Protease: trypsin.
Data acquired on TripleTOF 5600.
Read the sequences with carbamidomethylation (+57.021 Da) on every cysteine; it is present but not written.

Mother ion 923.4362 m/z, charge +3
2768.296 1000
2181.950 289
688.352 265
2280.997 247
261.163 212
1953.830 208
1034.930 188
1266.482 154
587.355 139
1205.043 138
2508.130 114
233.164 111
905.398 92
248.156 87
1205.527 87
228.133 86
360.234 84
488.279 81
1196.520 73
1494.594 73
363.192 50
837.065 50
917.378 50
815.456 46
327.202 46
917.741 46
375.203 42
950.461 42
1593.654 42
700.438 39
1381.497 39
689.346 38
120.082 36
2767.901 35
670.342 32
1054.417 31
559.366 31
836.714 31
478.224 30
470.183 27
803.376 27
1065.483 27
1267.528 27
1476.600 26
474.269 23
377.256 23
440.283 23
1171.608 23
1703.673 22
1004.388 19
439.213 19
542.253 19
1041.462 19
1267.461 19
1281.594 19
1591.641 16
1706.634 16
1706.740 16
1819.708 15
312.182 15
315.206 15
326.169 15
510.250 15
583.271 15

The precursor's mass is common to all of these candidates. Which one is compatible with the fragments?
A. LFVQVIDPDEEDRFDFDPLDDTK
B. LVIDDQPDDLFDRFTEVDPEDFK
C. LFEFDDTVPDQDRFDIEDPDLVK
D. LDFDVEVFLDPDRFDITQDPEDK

Choice A, LFVQVIDPDEEDRFDFDPLDDTK. Ion matches (b and y): 19 for A, 0 for B, 3 for C and 0 for D.

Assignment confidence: 99%
Fragment annotation: {"120.082": "imm F", "228.133": "internal-VQ", "233.164": "a2", "248.156": "y2", "261.163": "b2", "326.169": "internal-IDP", "327.202": "internal-VQV", "360.234": "b3", "363.192": "y3", "375.203": "internal-FVQ", "474.269": "internal-FVQV", "478.224": "y4", "488.279": "b4", "587.355": "b5", "670.342": "y6-18", "688.352": "y6", "700.438": "b6", "803.376": "y7", "815.456": "b7", "836.714": "y21(3+)", "950.461": "y8", "1034.930": "y17(2+)", "1065.483": "y9", "1196.520": "y20-17(2+)", "1205.043": "y20(2+)", "1953.830": "y16", "2181.950": "y18", "2280.997": "y19", "2508.130": "y21", "2768.296": "prec"}